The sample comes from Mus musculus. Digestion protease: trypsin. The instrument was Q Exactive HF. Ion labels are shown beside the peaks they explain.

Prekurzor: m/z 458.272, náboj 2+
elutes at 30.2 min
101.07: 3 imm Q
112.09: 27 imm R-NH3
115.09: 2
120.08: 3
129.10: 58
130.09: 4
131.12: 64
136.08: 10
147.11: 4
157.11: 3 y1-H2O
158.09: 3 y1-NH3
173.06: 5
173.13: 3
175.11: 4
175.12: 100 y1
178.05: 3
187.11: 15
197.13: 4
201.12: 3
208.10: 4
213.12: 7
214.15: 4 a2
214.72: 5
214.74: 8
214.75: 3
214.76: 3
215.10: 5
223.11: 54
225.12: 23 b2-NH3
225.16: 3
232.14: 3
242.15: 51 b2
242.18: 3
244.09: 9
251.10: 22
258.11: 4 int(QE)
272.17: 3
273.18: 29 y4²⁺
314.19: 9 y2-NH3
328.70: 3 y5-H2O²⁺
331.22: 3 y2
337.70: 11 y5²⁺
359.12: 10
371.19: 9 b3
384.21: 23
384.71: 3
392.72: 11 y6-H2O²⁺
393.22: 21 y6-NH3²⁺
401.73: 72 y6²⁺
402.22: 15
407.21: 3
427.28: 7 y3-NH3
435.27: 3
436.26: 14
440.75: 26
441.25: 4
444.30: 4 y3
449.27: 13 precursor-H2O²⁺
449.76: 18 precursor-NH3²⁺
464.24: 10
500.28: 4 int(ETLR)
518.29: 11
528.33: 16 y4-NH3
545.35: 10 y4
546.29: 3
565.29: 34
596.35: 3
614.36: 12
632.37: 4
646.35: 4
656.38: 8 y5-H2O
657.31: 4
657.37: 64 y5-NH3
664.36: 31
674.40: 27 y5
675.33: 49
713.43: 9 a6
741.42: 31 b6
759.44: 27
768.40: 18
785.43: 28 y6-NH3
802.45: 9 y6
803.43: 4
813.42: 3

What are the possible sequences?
{"LQETLRR": 0.99}

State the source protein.
Plectin (Plec, Q9QXS1), residues 886 to 892.

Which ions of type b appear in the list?
b2, b3 and b6.